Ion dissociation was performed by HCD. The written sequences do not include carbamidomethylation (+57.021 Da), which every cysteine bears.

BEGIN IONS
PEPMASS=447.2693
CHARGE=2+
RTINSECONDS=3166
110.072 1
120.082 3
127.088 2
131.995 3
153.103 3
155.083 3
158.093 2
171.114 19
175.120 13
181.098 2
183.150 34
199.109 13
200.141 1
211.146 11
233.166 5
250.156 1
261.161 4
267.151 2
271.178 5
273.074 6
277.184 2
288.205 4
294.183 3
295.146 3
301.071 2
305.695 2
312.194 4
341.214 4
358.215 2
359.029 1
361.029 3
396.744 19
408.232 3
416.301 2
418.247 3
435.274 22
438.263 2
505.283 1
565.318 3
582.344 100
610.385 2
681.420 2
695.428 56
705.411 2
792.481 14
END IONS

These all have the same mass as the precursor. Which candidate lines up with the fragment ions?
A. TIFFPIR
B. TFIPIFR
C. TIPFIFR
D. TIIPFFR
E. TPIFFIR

Candidate E: TPIFFIR. The b and y ion matches total 4 for A, 4 for B, 6 for C, 3 for D and 9 for E.

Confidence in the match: very strong
Peak labels: y4 (582.344) | y5 (695.428) | int PI-28 (183.150) | y3 (435.274) | a2 (171.114) | y6^2+ (396.744) | y6 (792.481) | b2 (199.109) | y1 (175.120) | int PI (211.146) | int IF-28 (233.166) | y2-17 (271.178) | b3 (312.194) | int IF (261.161) | y2 (288.205) | imm(F) (120.082) | y4-17 (565.318) | int FF (295.146) | y3-17 (418.247) | b3-18 (294.183) | int IFF (408.232) | p-18^2+ (438.263) | int PIF (358.215) | y1-17 (158.093) | int FF-28 (267.151) | b2-18 (181.098) | int PIFF (505.283)